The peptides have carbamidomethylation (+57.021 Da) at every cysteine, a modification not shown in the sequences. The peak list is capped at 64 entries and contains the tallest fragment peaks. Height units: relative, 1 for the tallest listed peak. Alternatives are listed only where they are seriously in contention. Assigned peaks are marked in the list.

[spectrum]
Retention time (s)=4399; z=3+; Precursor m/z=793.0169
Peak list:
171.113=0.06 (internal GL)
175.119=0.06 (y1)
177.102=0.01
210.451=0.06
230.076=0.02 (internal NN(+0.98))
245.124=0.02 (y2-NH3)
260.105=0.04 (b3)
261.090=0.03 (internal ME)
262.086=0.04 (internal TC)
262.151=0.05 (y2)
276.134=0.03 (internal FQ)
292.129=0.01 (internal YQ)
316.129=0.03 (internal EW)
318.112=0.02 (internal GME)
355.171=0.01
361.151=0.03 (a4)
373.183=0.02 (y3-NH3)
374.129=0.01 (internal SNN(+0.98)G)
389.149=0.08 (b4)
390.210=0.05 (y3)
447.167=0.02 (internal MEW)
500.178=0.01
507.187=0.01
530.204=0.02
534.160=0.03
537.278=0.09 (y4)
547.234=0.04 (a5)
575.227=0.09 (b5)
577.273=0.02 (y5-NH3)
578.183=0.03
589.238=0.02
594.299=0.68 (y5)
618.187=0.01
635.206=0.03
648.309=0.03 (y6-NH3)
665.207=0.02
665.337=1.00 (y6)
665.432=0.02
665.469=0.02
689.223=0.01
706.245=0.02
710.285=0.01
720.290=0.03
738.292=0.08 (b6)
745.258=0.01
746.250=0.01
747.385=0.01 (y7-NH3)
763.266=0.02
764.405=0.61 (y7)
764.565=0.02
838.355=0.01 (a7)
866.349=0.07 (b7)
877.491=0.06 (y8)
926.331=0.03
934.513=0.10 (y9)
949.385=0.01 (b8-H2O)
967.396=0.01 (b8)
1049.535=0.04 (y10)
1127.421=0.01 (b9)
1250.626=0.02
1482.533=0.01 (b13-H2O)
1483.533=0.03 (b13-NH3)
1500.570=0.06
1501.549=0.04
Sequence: AGMEWYQTCSNN(+0.98)GLVAGFQSR (near certain, 98%)
Elemental formula: C101H149N29O34S2 | Explained intensity: 86% | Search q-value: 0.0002 | Protein match: Dermatopontin (DPT, Q07507) | Measured neutral mass: 2376.029 Da | Order not fixed by the main ion series: A1-M3, S10-N11

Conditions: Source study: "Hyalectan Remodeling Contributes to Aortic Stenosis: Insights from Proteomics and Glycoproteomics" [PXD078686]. The sample originates from Homo sapiens. Experimental condition: material: aortic valve leaflet; extract: 4 M guanidine hydrochloride extract (core matrisome), deglycosylated. Peptides were generated by digestion with trypsin. How were the spectra acquired? On Q Exactive HF, using HCD.